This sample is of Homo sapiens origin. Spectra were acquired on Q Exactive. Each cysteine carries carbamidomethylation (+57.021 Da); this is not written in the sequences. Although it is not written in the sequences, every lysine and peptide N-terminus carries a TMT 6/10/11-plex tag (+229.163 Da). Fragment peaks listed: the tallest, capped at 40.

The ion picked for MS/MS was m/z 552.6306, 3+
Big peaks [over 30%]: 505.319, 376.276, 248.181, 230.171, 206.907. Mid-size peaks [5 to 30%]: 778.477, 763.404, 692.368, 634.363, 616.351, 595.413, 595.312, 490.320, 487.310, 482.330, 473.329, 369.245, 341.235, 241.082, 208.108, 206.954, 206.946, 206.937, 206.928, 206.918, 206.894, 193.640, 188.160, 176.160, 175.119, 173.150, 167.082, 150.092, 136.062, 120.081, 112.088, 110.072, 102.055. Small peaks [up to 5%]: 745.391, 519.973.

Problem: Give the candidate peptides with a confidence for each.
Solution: RLLS[Phospho]NEEEK
Probability correct: 99%

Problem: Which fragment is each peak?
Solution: Imm-E (102.055) | Imm-R-NH3 (112.088) | b1++ (193.640) | tag ion (230.171) | b4-H3PO4++ (341.235) | y1 (376.276) | b2-NH3 (482.330) | y2-H2O (487.310) | y2 (505.319) | parent-H3PO4+++ (519.973) | b3-NH3 (595.413) | y3-H2O (616.351) | y3 (634.363) | y4-H2O (745.391) | y4 (763.404)

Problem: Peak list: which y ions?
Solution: y1, y2, y3 and y4.